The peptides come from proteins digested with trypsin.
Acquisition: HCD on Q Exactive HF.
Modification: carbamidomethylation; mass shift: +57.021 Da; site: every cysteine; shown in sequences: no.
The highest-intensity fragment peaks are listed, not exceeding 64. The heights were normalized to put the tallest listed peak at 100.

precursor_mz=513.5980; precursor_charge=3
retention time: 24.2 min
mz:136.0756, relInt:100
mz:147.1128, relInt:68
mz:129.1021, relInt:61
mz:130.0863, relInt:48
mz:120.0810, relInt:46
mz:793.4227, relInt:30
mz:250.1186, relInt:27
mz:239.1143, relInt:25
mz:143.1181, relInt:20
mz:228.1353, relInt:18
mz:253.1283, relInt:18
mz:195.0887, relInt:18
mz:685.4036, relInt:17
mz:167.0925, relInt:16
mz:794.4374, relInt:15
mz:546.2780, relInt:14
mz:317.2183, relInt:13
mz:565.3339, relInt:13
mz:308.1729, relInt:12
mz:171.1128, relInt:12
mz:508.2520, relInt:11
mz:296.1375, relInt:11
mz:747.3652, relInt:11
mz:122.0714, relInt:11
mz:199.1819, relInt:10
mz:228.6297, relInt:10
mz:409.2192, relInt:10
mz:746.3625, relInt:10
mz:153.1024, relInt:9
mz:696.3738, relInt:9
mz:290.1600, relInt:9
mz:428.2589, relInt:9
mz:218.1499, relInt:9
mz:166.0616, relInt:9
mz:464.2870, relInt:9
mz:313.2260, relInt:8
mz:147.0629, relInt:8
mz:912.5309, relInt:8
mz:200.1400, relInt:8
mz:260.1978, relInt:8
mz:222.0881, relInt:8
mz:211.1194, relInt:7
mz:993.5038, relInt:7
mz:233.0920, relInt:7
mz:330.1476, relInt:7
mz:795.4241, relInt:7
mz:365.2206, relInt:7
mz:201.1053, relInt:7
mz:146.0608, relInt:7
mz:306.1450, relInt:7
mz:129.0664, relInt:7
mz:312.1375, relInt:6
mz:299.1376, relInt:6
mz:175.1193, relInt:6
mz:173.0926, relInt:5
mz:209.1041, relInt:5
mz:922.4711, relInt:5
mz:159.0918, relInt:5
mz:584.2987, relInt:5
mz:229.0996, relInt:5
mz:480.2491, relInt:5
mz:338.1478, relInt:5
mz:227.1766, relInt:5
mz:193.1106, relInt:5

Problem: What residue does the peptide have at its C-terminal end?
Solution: Lysine, i.e. K.

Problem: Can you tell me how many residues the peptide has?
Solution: It contains 14 residues.

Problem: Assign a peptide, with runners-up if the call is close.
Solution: THGIHAEPMTFGLK
Conf.: 0.99
Alternative assignments: -

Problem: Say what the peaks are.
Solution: {"imm(F)": 120.0810, "y1-H2O": 129.1021, "y1-NH3": 130.0863, "y1": 147.1128, "a2": 211.1194, "b2": 239.1143, "y2": 260.1978, "b3": 296.1375, "internal TFG": 306.1450, "internal HGI": 308.1729, "internal PMT-H2O": 312.1375, "y3": 317.2183, "internal PMT": 330.1476, "internal HAE": 338.1478, "b4": 409.2192, "y4": 464.2870, "b5": 546.2780, "y5": 565.3339, "y6": 696.3738, "b7": 746.3625, "y7": 793.4227, "y8": 922.4711, "y9": 993.5038}

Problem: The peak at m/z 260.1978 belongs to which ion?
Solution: That's y2 at m/z 260.1978, in other words the last 2 residues (LK), charge 1+.

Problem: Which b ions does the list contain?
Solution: b2, b3, b4, b5 and b7.

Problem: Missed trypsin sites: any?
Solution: It has none.